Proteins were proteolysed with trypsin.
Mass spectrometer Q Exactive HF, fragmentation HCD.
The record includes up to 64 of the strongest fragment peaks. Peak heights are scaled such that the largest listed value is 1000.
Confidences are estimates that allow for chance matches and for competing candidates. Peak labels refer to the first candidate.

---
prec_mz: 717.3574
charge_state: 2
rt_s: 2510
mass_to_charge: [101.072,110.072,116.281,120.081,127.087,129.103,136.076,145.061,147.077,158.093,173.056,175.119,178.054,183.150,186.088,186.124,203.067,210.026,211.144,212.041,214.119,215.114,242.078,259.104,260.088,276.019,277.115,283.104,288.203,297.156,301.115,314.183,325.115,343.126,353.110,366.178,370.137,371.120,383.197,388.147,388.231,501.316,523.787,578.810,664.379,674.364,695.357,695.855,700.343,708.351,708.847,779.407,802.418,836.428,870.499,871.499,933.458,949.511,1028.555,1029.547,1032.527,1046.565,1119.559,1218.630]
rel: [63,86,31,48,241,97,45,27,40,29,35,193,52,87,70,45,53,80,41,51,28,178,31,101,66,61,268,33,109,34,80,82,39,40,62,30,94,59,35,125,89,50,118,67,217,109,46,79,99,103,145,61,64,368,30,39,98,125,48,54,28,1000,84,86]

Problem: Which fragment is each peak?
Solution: 101.072 imm Q | 136.076 imm Y | 145.061 internal-DG-CO | 158.093 y1-NH3 | 173.056 internal-DG | 175.119 y1 | 183.150 internal-PL-CO | 186.088 internal-GQ | 203.067 b2 | 211.144 internal-PL | 214.119 internal-GGV | 242.078 b3-H2O | 260.088 b3 | 301.115 internal-DGQ | 314.183 y3-NH3 | 370.137 b4-H2O | 371.120 b4-NH3 | 388.147 b4 | 388.231 y4 | 501.316 y5 | 523.787 y10++ | 578.810 y11-H2O++ | 664.379 y6 | 708.351 precursor-H2O++ | 708.847 precursor-NH3++ | 779.407 y7 | 836.428 y8 | 949.511 y9 | 1028.555 y10-H2O | 1029.547 y10-NH3 | 1046.565 y10

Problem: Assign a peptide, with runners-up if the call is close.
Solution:
1. SDGQPLGDYLGGVR (prob. 0.99)

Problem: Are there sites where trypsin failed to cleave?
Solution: Missed sites: 0.